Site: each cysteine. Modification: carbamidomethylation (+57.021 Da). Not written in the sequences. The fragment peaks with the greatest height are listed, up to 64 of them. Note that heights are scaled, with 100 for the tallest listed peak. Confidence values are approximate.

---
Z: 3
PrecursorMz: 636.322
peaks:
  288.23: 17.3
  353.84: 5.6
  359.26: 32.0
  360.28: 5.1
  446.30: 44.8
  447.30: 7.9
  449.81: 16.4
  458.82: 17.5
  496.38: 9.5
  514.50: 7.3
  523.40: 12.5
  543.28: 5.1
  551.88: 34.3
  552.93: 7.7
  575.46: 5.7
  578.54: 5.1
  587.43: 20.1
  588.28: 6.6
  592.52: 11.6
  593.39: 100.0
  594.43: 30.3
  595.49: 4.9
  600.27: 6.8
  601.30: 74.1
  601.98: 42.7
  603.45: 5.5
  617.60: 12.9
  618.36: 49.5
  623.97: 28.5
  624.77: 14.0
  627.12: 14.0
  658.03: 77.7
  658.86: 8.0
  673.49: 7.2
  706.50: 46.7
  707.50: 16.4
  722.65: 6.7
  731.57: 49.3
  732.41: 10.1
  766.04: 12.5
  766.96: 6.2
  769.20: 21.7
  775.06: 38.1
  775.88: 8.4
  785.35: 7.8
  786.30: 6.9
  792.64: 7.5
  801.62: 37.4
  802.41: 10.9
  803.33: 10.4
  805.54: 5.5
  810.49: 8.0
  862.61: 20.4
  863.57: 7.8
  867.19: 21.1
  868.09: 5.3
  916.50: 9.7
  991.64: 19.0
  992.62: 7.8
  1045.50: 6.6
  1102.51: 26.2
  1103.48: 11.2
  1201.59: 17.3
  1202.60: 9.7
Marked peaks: 288.23: y2; 359.26: y3; 446.30: y4; 593.39: y5; 706.50: y6; 353.84: y6^2; 805.54: y7; 862.61: y8; 991.64: y9; 496.38: y9^2; 603.45: y11^2; 588.28: b5; 916.50: b8; 458.82: b8^2; 1045.50: b9; 523.40: b9^2; 1102.51: b10; 551.88: b10^2; 1201.59: b11; 601.30: b11^2; 658.03: b12^2; 731.57: b13^2; 775.06: b14^2; 810.49: b15^2; 867.19: b16^2; 575.46: y5-18; 785.35: b7-18; 449.81: b8-18^2; 514.50: b9-18^2; 592.52: b11-18^2; 766.04: b14-18^2; 801.62: b15-18^2; 360.28: y3 isotope; 447.30: y4 isotope; 594.43: y5 isotope; 707.50: y6 isotope; 863.57: y8 isotope; 992.62: y9 isotope; 1103.48: b10 isotope; 1202.60: b11 isotope
Peptide call: QDNTENTIEGVLFSALR - 99%
Modified residues: none | Calculated monoisotopic mass: 1905.9432 Da | Cleavages seen: 11 of 16 | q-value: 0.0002 | From protein: Pseudouridine synthase I TruA alpha/beta domain-containing protein (CHLRE_02g086050v5, A0A2K3E0W3) | Taxon: Chlamydomonas reinhardtii | Observed mass: 1905.944 Da

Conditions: The sample comes from Chlamydomonas reinhardtii. Sample conditions: run type: fraction series; strain: UTEX 2337 (cell wall-less); material: whole cells; extract: nuclear extract (CelLytic PN kit); method: size exclusion fractionation (BioSep-SEC-s4000), Orbitrap Fusion; fraction: 27. The proteins underwent trypsin digestion. MS2 resolution: low (0.5 m/z tolerance).